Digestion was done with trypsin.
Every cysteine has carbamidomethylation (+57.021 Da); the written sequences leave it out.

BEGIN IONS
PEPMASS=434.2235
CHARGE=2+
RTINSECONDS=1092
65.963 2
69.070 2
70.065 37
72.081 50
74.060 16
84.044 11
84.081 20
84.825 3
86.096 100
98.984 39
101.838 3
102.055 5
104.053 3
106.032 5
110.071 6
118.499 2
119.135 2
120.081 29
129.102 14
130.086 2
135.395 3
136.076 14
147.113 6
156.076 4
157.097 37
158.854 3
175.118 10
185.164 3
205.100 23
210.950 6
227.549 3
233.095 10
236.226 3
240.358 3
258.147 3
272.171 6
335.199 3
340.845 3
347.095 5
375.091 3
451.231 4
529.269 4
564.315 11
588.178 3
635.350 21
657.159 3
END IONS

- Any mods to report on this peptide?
  The answer is no.

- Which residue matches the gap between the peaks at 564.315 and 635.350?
  The difference is 71.035, which corresponds to alanine (A), residue mass 71.037.

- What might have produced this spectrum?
  * TMALFER (prob. 0.90)

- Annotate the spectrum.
  y1 175.118, y3 451.231, y4 564.315, y5 635.350, b2 233.095, a1 74.060, a2 205.100, Imm-E-H2O 84.044, Imm-L/I 86.096, Imm-E 102.055, Imm-M 104.053, Imm-F 120.081

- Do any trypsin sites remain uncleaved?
  It has none.